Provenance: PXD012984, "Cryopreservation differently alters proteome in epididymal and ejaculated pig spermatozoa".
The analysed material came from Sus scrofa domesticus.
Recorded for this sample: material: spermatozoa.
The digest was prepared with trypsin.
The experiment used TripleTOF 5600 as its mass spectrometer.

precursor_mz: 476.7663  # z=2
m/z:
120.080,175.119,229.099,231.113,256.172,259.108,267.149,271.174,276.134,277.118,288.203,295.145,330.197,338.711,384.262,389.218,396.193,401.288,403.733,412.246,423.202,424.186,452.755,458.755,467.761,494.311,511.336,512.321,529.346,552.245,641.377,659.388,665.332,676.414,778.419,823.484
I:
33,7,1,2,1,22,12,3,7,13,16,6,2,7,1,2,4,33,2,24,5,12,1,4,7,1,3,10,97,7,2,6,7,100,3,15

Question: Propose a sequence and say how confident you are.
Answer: (ac)-SFFQLLR
Estimated confidence: 0.99
Also possible: nothing close

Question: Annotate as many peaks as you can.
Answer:
m/z 175.119: y1
m/z 288.203: y2
m/z 401.288: y3
m/z 529.346: y4
m/z 676.414: y5
m/z 338.711: y5++
m/z 823.484: y6
m/z 412.246: y6++
m/z 277.118: b2
m/z 424.186: b3
m/z 552.245: b4
m/z 665.332: b5
m/z 778.419: b6
m/z 271.174: y2-NH3
m/z 384.262: y3-NH3
m/z 511.336: y4-H2O
m/z 512.321: y4-NH3
m/z 659.388: y5-NH3
m/z 330.197: y5-NH3++
m/z 403.733: y6-NH3++
m/z 259.108: b2-H2O
m/z 396.193: a3
m/z 467.761: parent-H2O++
m/z 267.149: int(FF-CO)
m/z 276.134: int(FQ)
m/z 295.145: int(FF)
m/z 389.218: int(FQL)
m/z 423.202: int(FFQ)
m/z 120.080: immonium F

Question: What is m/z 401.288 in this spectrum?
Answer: It is y3 at m/z 401.288: the last 3 residues (LLR), charge 1+.

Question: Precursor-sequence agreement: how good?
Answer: The error is +0.3 ppm relative to the theoretical m/z of 476.7662.

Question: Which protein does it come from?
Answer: Normal mucosa of esophagus-specific gene 1 protein (A0A8D1GCT8), residues 46 to 52; the same sequence is also encoded elsewhere (other genes: 3).

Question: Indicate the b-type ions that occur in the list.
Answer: b2, b3, b4, b5 and b6.